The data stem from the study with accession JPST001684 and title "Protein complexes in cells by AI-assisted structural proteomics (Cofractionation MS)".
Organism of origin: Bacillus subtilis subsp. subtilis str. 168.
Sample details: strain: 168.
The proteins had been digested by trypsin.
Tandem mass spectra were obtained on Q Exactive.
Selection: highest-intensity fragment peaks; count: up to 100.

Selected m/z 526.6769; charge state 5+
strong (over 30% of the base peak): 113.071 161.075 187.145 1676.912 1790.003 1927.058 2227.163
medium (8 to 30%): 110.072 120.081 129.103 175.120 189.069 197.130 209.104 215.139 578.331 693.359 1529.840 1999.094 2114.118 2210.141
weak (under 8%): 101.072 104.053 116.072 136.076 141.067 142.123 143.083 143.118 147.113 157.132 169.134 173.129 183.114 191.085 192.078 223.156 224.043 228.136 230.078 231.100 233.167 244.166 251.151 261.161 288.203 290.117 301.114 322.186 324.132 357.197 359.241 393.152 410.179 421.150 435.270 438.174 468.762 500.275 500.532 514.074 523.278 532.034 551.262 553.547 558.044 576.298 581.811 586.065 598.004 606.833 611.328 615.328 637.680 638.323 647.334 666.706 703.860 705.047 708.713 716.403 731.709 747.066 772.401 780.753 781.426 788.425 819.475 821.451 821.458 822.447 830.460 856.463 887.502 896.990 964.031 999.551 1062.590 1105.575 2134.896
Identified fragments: 101.07 (imm. Q), 104.05 (imm. M), 110.07 (imm. H), 120.08 (imm. F), 161.08 (a2), 175.12 (y1), 187.15 (int TL-CO), 189.07 (b2), 197.13 (int TL-H2O), 209.10 (int AH), 215.14 (int TL), 223.16 (int HI-CO), 228.14 (int LN), 230.08 (int ND), 233.17 (int IF-CO), 251.15 (int HI), 261.16 (int IF), 288.20 (y2), 290.12 (b3), 301.11 (int NDA), 322.19 (int AHI), 324.13 (int DAH), 435.27 (y3), 438.17 (int NDAH), 500.28 (int IKDE[Methyl]), 523.28 (parent-NH3⁵⁺), 578.33 (y4), 666.71 (y16³⁺), 693.36 (y5), 705.05 (y17³⁺), 780.75 (y19³⁺), 821.45 (y6), 964.03 (y15²⁺), 999.55 (y16²⁺), 1062.59 (y8), 1105.58 (y18-NH3²⁺), 1529.84 (y12), 1676.91 (y13), 1790.00 (y14), 1927.06 (y15), 2210.14 (y18-NH3), 2227.16 (y18)
Possible peptides: {"GMTLNDAHIFVRPDQIKDE[Methyl]FIR": 0.90}
Molecular formula: C117H185N33O34S
Calculated monoisotopic mass: 2628.3482 Da
Share of listed intensity explained: 69%
Bond coverage: 16 of 21
Measured neutral mass: 2628.348 Da
Order not fixed by the main ion series: G1-M2, V11-D14, Q15-I16